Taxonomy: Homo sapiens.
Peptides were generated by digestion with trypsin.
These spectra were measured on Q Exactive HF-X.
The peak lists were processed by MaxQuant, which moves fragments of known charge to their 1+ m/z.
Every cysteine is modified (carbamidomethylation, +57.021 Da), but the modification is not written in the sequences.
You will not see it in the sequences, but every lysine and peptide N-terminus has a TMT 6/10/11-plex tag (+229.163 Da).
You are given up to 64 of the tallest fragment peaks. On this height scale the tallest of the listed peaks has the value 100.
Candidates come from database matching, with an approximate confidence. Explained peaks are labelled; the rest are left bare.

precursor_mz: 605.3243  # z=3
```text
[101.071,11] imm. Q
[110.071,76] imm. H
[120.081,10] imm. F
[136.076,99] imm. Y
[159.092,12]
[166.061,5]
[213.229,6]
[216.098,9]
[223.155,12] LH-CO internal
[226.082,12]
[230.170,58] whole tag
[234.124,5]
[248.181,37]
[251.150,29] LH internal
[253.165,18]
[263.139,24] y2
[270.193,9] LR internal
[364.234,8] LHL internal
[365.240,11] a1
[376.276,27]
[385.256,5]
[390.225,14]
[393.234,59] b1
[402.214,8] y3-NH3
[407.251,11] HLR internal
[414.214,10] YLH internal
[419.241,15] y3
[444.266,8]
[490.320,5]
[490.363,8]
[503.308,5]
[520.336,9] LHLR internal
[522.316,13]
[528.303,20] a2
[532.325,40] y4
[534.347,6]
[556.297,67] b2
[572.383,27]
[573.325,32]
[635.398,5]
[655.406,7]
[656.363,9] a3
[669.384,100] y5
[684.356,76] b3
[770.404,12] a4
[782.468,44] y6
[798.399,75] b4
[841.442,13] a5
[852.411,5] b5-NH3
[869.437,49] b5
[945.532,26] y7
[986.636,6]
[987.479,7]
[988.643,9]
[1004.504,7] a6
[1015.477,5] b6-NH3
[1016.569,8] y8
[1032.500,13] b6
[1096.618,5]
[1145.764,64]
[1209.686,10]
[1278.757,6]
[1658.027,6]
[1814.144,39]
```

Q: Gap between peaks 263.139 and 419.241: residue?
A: Observed 156.102, residue mass 156.101, matched to arginine (R).

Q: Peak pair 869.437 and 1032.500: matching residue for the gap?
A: Between the peaks lies a gap of 163.063, matching tyrosine (Y), for which the residue mass is 163.063.

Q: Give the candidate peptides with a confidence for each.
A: YYQNAYLHLRPF
Chance of being right: 0.99

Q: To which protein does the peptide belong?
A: Alpha-2-macroglobulin-like protein 1 (A2ML1, A8K2U0), residues 434 to 445.

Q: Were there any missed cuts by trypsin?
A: None.